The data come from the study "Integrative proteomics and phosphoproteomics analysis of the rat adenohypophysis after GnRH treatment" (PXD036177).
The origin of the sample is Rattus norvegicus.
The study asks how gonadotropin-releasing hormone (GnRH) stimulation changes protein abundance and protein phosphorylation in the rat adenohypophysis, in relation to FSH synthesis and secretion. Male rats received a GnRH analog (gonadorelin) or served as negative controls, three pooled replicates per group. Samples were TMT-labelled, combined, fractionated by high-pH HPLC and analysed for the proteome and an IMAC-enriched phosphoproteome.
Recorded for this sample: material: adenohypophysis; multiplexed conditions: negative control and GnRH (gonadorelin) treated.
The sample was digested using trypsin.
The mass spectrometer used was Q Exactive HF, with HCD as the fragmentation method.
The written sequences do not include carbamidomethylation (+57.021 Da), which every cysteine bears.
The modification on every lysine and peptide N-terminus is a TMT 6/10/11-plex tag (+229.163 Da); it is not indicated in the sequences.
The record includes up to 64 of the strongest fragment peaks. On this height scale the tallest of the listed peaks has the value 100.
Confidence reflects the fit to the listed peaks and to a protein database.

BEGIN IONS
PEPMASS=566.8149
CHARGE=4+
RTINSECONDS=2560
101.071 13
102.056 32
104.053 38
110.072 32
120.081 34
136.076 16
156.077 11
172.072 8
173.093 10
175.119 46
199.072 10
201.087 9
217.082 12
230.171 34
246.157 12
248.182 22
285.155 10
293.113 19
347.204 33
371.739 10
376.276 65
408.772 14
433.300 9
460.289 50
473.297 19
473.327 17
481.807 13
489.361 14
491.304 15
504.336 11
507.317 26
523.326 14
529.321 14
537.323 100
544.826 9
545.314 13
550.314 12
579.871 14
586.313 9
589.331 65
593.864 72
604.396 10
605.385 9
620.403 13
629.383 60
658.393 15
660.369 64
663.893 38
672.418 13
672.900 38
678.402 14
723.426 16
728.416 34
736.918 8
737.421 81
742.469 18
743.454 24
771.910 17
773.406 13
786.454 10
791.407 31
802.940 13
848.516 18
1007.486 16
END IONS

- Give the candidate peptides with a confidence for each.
  1. KTQEQLASEMAELTAR	99%

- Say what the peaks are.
  * 537.323 = b(5)²⁺
* 737.421 = b(9)²⁺
* 593.864 = b(6)²⁺
* 589.331 = y(5)
* 660.369 = y(6)
* 629.383 = b(7)²⁺
* 460.289 = y(4)
* 175.119 = y(1)
* 104.053 = imm M
* 663.893 = b(8)-H2O²⁺
* 672.900 = b(8)²⁺
* 728.416 = b(9)-H2O²⁺
* 230.171 = intact tag
* 347.204 = y(3)
* 102.056 = imm E
* 791.407 = y(7)
* 473.297 = b(4)²⁺
* 1007.486 = y(9)
* 408.772 = b(3)²⁺
* 773.406 = y(7)-H2O
* 101.071 = imm Q
* 802.940 = b(10)²⁺
* 246.157 = y(2)
* 217.082 = int(SE)
* 199.072 = int(SE-H2O)
* 173.093 = int(TA)
* 201.087 = int(AE)

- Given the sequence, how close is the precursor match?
  theoretical_mz=566.8135; error=+2.5 ppm.